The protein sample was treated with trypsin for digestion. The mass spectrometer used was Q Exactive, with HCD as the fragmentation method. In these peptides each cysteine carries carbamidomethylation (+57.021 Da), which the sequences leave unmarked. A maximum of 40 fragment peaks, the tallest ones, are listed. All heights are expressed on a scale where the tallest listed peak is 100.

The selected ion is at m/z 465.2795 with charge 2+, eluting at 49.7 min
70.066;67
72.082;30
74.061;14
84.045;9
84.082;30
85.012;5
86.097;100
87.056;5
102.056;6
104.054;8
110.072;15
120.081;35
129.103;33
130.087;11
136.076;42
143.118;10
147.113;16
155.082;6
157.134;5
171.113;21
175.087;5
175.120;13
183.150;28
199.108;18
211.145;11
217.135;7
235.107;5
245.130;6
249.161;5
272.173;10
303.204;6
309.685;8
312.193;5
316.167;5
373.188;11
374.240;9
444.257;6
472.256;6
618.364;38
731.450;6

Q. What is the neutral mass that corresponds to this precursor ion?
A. 928.544 Da, which is the difference m/z − 1.00728 multiplied by 2.

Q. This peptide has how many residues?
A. Number of residues: 9.

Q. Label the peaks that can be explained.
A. 147.113 y1; 303.204 y3; 374.240 y4; 618.364 y6; 309.685 y6^2+; 731.450 y7; 199.108 b2; 312.193 b3; 129.103 y1-H2O; 130.087 y1-NH3; 74.061 a1; 171.113 a2; 183.150 PL-CO internal; 211.145 PL internal; 217.135 PF-CO internal; 245.130 PF internal; 316.167 PFA internal; 373.188 PFAG internal; 472.256 PFAGV internal; 70.066 Imm-P; 72.082 Imm-V; 84.082 Imm-K-NH3; 86.097 Imm-L/I; 120.081 Imm-F

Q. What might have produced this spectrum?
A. TPLPFAGVK - very strong, 99%